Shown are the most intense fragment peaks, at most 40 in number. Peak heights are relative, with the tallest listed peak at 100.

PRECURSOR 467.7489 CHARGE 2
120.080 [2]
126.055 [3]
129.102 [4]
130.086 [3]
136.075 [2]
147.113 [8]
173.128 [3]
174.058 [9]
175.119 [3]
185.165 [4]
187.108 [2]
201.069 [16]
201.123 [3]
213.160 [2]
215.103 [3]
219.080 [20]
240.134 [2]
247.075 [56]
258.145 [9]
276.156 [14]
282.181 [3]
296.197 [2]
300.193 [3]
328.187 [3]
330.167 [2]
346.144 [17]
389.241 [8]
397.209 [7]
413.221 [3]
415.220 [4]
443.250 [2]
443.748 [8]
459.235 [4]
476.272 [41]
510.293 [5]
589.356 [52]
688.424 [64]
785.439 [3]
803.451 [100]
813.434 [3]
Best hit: MDVISIEK (prob. 99%)
Modified residues: none
Elemental formula: C40H71N9O14S
Theoretical neutral mass: 933.4841 Da
Bonds covered: 7 of 7
Measured neutral mass: 933.483 Da
Order not fixed by the main ion series: none
Peak annotations: {"y1-H2O": 129.102, "y1-NH3": 130.086, "y1": 147.113, "int. IS-CO": 173.128, "int. VI-CO": 185.165, "int. DV-CO": 187.108, "int. IS": 201.123, "int. VI": 213.160, "int. DV": 215.103, "a2": 219.080, "b2": 247.075, "y2-H2O": 258.145, "y2": 276.156, "int. VIS-H2O": 282.181, "int. VIS": 300.193, "int. DVI": 328.187, "int. SIE": 330.167, "b3": 346.144, "y3": 389.241, "int. DVIS": 415.220, "int. ISIE": 443.250, "y4": 476.272, "y5": 589.356, "y6": 688.424, "y7-H2O": 785.439, "y7": 803.451}

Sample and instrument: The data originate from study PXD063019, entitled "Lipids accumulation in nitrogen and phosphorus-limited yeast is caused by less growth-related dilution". The study covers Yarrowia lipolytica and Rhodotorula toruloides. Conditions of this sample: strain: IFO0880; material: cells; method: label-free data-dependent acquisition, Orbitrap Fusion Lumos. The enzyme used for digestion was trypsin. Dissociation method: HCD.